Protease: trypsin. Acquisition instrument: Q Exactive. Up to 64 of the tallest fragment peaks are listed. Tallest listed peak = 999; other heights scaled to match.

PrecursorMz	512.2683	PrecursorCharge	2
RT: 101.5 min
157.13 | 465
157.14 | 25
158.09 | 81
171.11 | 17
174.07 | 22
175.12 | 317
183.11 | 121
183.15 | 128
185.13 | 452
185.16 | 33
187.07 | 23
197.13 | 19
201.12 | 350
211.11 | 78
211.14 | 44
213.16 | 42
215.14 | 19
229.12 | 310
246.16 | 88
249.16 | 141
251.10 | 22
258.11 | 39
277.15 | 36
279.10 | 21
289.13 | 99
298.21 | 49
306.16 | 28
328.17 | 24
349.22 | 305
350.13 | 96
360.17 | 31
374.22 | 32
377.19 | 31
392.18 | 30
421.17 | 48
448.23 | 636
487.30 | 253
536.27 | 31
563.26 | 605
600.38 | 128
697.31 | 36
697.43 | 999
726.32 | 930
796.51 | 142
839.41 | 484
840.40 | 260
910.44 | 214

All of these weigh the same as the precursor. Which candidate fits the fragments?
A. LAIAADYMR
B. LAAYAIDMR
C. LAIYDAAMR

(C)

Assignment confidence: very strong
Interpreted peaks: 157.13 -> a2, 158.09 -> y1-NH3, 175.12 -> y1, 185.13 -> b2, 187.07 -> DA internal, 249.16 -> IY-CO internal, 251.10 -> YD-CO internal, 258.11 -> DAA internal, 277.15 -> IY internal, 279.10 -> YD internal, 289.13 -> y2-NH3, 298.21 -> b3, 306.16 -> y2, 350.13 -> YDA internal, 360.17 -> y3-NH3, 377.19 -> y3, 392.18 -> IYD internal, 421.17 -> YDAA internal, 448.23 -> y4, 563.26 -> y5, 726.32 -> y6, 839.41 -> y7, 910.44 -> y8